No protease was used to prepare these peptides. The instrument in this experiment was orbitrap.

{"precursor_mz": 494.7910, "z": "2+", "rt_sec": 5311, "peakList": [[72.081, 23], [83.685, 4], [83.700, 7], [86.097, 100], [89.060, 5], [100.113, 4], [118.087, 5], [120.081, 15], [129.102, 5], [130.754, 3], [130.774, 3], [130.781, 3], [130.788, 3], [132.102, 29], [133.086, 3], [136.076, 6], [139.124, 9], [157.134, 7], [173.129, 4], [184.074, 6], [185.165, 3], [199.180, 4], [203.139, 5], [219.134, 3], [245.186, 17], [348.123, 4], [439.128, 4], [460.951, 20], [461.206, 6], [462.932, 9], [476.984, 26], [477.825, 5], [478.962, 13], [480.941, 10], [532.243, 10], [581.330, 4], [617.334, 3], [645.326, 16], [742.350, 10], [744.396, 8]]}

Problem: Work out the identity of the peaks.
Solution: 132.102 y1 +I, 245.186 y2 +L, 461.206 b4, 532.243 b5 +A, 645.326 b6 +L, 744.396 b7 +V, 581.330 b6-CH4SO, 157.134 a2, 617.334 a6, 348.123 internal M[Oxidation]EA, 72.081 imm(V), 86.097 imm(L/I)

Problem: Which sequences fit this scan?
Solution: ALM[Oxidation]EALVLI
Chance of being right: 99%

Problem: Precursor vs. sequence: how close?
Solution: Calc. m/z 494.7910, error 0.0 ppm.

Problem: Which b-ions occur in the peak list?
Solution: b4, b5, b6 and b7.

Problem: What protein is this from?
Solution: Exportin-5 (XPO5, Q9HAV4), residues 647 to 655.